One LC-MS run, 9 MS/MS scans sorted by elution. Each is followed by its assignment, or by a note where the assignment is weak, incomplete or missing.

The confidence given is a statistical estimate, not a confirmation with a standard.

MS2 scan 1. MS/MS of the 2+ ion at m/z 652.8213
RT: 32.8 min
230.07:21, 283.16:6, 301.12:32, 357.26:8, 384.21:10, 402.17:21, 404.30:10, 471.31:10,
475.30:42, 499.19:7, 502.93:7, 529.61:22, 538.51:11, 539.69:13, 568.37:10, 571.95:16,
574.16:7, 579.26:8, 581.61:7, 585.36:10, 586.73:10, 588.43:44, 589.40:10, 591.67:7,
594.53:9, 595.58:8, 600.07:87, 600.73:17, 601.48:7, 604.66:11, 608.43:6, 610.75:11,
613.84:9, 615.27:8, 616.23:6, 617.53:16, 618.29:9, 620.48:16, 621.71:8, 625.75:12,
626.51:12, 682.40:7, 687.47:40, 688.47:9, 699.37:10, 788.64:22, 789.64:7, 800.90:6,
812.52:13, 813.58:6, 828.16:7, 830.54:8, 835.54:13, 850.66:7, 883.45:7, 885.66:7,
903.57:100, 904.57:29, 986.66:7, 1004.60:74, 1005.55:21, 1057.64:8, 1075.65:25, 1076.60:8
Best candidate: NDATN(deam)TVLAQEK
Assignment confidence: almost certain, 98%
PTMs: deamidation on N5 | Error: +1.9 ppm | Matched intensity: 60% | Bonds covered: 8 of 11 | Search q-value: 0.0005 | Neutral mass: 1303.628 Da | Order not shown by the fragments: N1-D2, Q10-K12
Explained peaks: 404.30 y3 +QEK, 475.30 y4 +A, 588.43 y5 +L, 687.47 y6 +V, 788.64 y7 +T, 903.57 y8 +N(deam), 1004.60 y9 +T, 502.93 y9++, 1075.65 y10 +A, 538.51 y10++, 230.07 b2 +ND, 301.12 b3 +A, 402.17 b4 +T, 830.54 b8, 885.66 y8-H2O, 986.66 y9-H2O, 1057.64 y10-H2O, 283.16 b3-H2O, 384.21 b4-H2O, 499.19 b5-H2O, 699.37 b7-H2O, 812.52 b8-H2O, 883.45 b9-H2O, 589.40 y5 isotope, 688.47 y6 isotope, 789.64 y7 isotope, 813.58 b8-H2O isotope, 904.57 y8 isotope, 1005.55 y9 isotope, 1076.60 y10 isotope

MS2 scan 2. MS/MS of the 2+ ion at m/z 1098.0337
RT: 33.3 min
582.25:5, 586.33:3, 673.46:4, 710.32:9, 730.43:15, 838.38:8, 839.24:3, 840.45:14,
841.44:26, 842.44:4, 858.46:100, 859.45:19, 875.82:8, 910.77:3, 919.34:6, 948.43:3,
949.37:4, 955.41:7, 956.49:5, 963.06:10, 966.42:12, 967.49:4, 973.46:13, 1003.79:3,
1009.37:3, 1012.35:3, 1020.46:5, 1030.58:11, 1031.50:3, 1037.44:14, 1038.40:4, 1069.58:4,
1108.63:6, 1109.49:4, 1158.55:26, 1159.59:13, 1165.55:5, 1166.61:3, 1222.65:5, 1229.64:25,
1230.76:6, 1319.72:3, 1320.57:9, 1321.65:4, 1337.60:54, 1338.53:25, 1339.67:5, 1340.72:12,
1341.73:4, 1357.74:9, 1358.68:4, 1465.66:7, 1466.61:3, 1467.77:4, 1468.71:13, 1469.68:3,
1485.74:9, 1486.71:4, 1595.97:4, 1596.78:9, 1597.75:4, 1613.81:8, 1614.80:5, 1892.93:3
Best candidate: GNVSSHQQQAAGGN(deam)QGSGLIQR
Assignment confidence: almost certain, 98%
PTMs: deamidation on N14 | Error: +2.4 ppm | Matched intensity: 93% | Bonds covered: 14 of 21 | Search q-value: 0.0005 | Neutral mass: 2194.053 Da | Order not shown by the fragments: G1-V3, S4-H6, G18-I20, Q21-R22
Explained peaks: 586.33 y5, 673.46 y6 +S, 730.43 y7 +G, 858.46 y8 +Q, 973.46 y9 +N(deam), 1030.58 y10 +G, 1158.55 y12 +AG, 1229.64 y13 +A, 1357.74 y14 +Q, 1485.74 y15 +Q, 1613.81 y16 +Q, 963.06 y19++ +SSH, 582.25 b6, 710.32 b7 +Q, 838.38 b8 +Q, 966.42 b9 +Q, 1037.44 b10 +A, 1108.63 b11 +A, 1165.55 b12 +G, 1222.65 b13 +G, 1337.60 b14 +N(deam), 1465.66 b15 +Q, 1892.93 b20, 840.45 y8-H2O, 841.44 y8-NH3, 955.41 y9-H2O, 1340.72 y14-NH3, 1467.77 y15-H2O, 1468.71 y15-NH3, 1596.78 y16-NH3, 948.43 b9-H2O, 949.37 b9-NH3, 1020.46 b10-NH3, 1320.57 b14-NH3, 839.24 b8 isotope, 842.44 y8-NH3 isotope, 859.45 y8 isotope, 967.49 b9 isotope, 1031.50 y10 isotope, 1038.40 b10 isotope, 1109.49 b11 isotope, 1159.59 y12 isotope, 1166.61 b12 isotope, 1230.76 y13 isotope, 1321.65 b14-NH3 isotope, 1338.53 b14 isotope, 1341.73 y14-NH3 isotope, 1358.68 y14 isotope, 1466.61 b15 isotope, 1469.68 y15-NH3 isotope, 1486.71 y15 isotope, 1597.75 y16-NH3 isotope, 1614.80 y16 isotope

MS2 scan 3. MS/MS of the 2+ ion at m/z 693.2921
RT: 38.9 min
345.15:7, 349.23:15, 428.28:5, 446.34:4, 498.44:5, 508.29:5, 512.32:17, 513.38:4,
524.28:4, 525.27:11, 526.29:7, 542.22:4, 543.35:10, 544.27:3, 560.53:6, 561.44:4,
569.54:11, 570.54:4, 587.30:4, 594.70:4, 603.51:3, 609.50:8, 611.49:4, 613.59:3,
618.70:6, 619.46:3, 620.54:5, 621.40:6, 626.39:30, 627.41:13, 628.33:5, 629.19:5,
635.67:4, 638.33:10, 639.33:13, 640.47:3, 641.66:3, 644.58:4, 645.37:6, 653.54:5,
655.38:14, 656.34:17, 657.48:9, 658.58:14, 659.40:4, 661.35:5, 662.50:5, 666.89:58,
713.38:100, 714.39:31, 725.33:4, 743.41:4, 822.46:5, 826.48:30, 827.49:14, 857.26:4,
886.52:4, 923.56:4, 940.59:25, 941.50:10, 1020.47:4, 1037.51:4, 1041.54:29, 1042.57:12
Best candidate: DN(deam)NTNLSNYSDK
Assignment confidence: about even, 60%
Competing matches: DNN(deam)TNLSNYSDK (about even, 40%)
Neutral mass: 1384.570 Da
Explained peaks, taking the likeliest candidate: 349.23 y3 +SDK, 512.32 y4 +Y, 626.39 y5 +N, 713.38 y6 +S, 826.48 y7 +L, 940.59 y8 +N, 1041.54 y9 +T, 345.15 b3 +DN(deam)N, 446.34 b4 +T, 1037.51 b9, 923.56 y8-NH3, 569.54 y10-H2O++, 428.28 b4-H2O, 542.22 b5-H2O, 543.35 b5-NH3, 655.38 b6-H2O, 656.34 b6-NH3, 743.41 b7-NH3, 1020.47 b9-NH3, 645.37 a6, 513.38 y4 isotope, 544.27 b5-NH3 isotope, 627.41 y5 isotope, 657.48 b6-NH3 isotope, 714.39 y6 isotope, 827.49 y7 isotope, 941.50 y8 isotope, 1042.57 y9 isotope

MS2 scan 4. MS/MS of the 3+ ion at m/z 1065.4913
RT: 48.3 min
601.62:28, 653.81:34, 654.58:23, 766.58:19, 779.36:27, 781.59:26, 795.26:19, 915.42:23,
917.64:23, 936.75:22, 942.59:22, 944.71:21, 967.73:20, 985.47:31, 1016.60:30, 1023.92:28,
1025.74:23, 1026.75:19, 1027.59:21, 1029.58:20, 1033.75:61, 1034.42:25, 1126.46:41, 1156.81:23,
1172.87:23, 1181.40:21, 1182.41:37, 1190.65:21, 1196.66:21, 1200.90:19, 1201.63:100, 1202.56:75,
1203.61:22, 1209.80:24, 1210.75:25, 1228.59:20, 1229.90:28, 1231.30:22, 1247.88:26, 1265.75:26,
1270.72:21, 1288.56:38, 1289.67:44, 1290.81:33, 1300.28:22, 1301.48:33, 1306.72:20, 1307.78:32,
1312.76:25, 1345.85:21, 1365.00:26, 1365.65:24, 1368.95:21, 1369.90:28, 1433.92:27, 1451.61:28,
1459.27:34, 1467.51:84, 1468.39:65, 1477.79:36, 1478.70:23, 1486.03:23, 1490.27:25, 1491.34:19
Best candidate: SKLENENQSDN(deam)NQIQYSPSTHSLTTN(deam)SR
Assignment confidence: about even, 45%
Competing matches: SKLENENQSDNN(deam)QIQYSPSTHSLTTN(deam)SR (less likely, 20%); SKLENENQSDNNQ(deam)IQYSPSTHSLTTN(deam)SR (less likely, 10%); SKLENENQSDNNQIQ(deam)YSPSTHSLTTN(deam)SR (less likely, 5%)
Neutral mass: 3193.452 Da
Explained peaks, taking the likeliest candidate: 779.36 y7, 1201.63 y11, 1288.56 y12 +S, 1451.61 y13 +Y, 1025.74 y18++, 1126.46 y20++ +SD, 1190.65 y21++ +Q, 1247.88 y22++ +N, 1368.95 y24++ +NE, 1433.92 y25++ +E, 1490.27 y26++ +L, 1467.51 b26++, 1202.56 y11 isotope

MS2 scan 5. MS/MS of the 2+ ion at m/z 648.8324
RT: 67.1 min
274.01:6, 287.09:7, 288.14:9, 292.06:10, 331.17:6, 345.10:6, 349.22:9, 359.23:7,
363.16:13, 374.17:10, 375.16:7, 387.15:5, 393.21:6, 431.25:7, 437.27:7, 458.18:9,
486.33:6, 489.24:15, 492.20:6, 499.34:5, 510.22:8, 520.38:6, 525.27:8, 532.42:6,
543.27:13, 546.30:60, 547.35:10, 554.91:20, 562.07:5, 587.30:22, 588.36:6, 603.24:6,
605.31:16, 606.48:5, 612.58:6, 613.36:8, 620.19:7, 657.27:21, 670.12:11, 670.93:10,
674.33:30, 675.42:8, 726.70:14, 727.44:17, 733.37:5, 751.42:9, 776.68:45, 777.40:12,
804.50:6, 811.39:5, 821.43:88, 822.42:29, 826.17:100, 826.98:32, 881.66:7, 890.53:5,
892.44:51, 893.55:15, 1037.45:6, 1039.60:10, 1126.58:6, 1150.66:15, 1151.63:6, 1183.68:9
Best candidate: IGSFAFQGNN(deam)IK
Assignment confidence: about even, 50%
Competing matches: IGSFAFQGN(deam)NIK (about even, 45%)
Neutral mass: 1295.650 Da
Explained peaks, taking the likeliest candidate: 489.24 y4, 546.30 y5 +G, 674.33 y6 +Q, 821.43 y7 +F, 892.44 y8 +A, 1039.60 y9 +F, 520.38 y9++, 1126.58 y10 +S, 1183.68 y11 +G, 751.42 b7, 1037.45 b10 +GNN(deam), 1150.66 b11 +I, 657.27 y6-NH3, 554.91 y10-H2O++, 387.15 b4-H2O, 458.18 b5-H2O, 605.31 b6-H2O, 733.37 b7-H2O, 547.35 y5 isotope, 606.48 b6-H2O isotope, 675.42 y6 isotope, 822.42 y7 isotope, 893.55 y8 isotope, 1151.63 b11 isotope

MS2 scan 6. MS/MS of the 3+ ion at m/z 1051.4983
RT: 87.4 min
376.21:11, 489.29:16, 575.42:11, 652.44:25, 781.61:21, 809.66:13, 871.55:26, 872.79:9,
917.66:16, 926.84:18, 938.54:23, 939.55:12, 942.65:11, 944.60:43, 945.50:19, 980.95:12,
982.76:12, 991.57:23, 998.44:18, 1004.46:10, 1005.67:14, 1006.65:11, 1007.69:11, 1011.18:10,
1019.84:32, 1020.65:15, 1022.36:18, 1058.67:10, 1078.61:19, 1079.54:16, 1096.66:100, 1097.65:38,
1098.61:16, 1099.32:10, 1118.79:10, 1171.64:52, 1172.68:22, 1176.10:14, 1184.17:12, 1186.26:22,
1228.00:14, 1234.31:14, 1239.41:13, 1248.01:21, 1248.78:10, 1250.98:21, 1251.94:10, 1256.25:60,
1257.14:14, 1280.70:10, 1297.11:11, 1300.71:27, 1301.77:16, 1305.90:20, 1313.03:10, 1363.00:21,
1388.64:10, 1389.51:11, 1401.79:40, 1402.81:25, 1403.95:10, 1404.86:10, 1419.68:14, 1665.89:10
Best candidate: KYEFAGLESAPGQDSGLTELNYEYLN(deam)NK selected as M+1
Assignment confidence: more likely than not, 75%
Competing matches: KYEFAGLESAPGQ(deam)DSGLTELNYEYLNN(deam)K (less likely, 5%)
Neutral mass: 3151.473 Da (M+1 peak)
Explained peaks, taking the likeliest candidate: 376.21 y3 +N(deam)NK, 489.29 y4 +L, 652.44 y5 +Y, 944.60 y7 +YE, 1058.67 y8 +N, 1171.64 y9 +L, 1300.71 y10 +E, 1401.79 y11 +T, 809.66 b7, 938.54 b8 +E, 1096.66 b10 +SA, 926.84 b18++, 1186.26 b22++, 1250.98 b23++ +E, 1388.64 b25++ +YL, 942.65 y16-H2O++, 1019.84 y18-H2O++, 1007.69 b9-H2O, 1078.61 b10-H2O, 917.66 b18-H2O++, 781.61 y6 or a7, 939.55 b8 isotope, 945.50 y7 isotope, 1079.54 b10-H2O isotope, 1097.65 b10 isotope, 1172.68 y9 isotope, 1301.77 y10 isotope, 1402.81 y11 isotope

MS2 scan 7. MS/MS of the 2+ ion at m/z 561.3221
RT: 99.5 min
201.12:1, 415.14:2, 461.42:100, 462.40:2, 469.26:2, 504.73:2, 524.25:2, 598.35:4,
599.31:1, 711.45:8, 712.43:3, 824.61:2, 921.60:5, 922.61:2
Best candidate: LSPIIEFFR
Assignment confidence: almost certain, 99%
PTMs: none | Error: +1.4 ppm | Matched intensity: 94% | Bonds covered: 4 of 8 | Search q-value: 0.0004 | Neutral mass: 1120.630 Da | Order not shown by the fragments: L1-S2, P3-I4, F7-R9
Explained peaks: 469.26 y3 +FFR, 598.35 y4 +E, 711.45 y5 +I, 921.60 y7 +PI, 461.42 y7++, 201.12 b2 +LS, 599.31 y4 isotope, 712.43 y5 isotope, 922.61 y7 isotope

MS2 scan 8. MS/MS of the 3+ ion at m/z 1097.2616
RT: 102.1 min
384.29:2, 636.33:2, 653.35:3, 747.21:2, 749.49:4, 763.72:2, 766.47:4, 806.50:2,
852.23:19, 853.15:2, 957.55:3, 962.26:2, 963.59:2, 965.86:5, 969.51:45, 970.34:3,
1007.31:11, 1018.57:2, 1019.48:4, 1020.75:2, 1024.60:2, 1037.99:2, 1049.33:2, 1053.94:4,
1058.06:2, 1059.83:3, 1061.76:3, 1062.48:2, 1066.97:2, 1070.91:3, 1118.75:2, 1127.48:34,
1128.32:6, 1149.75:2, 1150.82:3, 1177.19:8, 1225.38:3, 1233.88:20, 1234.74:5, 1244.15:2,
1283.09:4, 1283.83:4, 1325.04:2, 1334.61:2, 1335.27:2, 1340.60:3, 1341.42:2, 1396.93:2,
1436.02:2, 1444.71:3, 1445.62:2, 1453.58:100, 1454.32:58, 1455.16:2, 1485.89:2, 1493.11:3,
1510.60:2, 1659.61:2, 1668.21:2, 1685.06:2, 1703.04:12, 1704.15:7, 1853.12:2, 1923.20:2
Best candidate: GNVIPENVNVLPIN(deam)IPIGTQFSHAAGIAYAAK
Assignment confidence: more likely than not, 80%
Neutral mass: 3288.763 Da
Explained peaks: 636.33 y6, 1334.61 y13, 1703.04 y17, 852.23 y17++, 965.86 y19++ +N(deam)I, 1127.48 y22++ +LPI, 1177.19 y23++ +V, 1233.88 y24++ +N, 1283.83 y25++ +V, 1340.60 y26++ +N, 1453.58 y28++ +PE, 1510.60 y29++ +I, 1007.31 y29+++, 384.29 b4, 1118.75 y22-H2O++, 806.50 b8-NH3, 1018.57 b10-H2O, 1019.48 b10-NH3, 1150.82 b22-H2O++, 969.51 b19-H2O++ or y28+++, 1704.15 y17 isotope

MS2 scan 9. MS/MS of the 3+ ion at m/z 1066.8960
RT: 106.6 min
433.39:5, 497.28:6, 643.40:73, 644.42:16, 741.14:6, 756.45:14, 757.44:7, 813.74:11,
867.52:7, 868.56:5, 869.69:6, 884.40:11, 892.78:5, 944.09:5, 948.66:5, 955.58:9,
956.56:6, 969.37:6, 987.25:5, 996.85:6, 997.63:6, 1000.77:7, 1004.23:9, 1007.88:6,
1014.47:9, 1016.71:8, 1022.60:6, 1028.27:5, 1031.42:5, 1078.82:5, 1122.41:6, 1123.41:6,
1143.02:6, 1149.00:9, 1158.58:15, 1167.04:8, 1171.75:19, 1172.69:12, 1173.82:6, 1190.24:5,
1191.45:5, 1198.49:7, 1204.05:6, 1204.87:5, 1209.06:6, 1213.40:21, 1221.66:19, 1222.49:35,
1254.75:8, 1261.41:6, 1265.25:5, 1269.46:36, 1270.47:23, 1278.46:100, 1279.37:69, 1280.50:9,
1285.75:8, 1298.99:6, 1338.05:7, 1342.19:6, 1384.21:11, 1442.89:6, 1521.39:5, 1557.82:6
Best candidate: RPLLVFGTN(deam)DEAALGSISALESAQIPLGGGDK selected as M+1
Assignment confidence: highly likely, 85%
PTMs: deamidation on N9 | Matched intensity: 45% | Bonds covered: 8 of 31 | Neutral mass: 3197.666 Da (M+1 peak) | Order not shown by the fragments: P2-I17, S18-L20, A23-Q24, P26-L27, G28-K32
Explained peaks: 433.39 y5, 643.40 y7 +PL, 756.45 y8 +I, 955.58 y10 +AQ, 1171.75 y12 +ES, 1442.89 y15 +SAL, 1521.39 y31++, 1014.47 b20++, 1078.82 b21++ +E, 1122.41 b22++ +S, 1221.66 b24++ +AQ, 1278.46 b25++ +I, 1269.46 b25-H2O++, 884.40 y9 or b8, 644.42 y7 isotope, 757.44 y8 isotope, 956.56 y10 isotope, 1172.69 y12 isotope

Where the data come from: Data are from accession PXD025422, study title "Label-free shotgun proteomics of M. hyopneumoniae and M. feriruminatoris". Organisms in this study: Mesomycoplasma hyopneumoniae 232 and Mycoplasma feriruminatoris. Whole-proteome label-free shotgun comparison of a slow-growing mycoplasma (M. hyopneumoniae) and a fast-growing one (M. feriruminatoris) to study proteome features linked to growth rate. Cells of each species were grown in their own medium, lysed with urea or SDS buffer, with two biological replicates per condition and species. Washed cell pellets lysed in urea or SDS (FASP) buffer, reduced, alkylated, digested with Lys-C then trypsin, C18 desalted; nanoLC C18 120 min gradient on LTQ-Orbitrap Velos Pro, positive DDA top-20 CID. Sample details: strain: 232; material: cells; medium: Hayflick medium without glucose with 0.5% sodium pyruvate; time: 48 h growth. The peptides come from proteins digested with trypsin. Measured on LTQ Orbitrap Velos (CID). Low-resolution MS/MS; allow 0.5 m/z on fragment masses.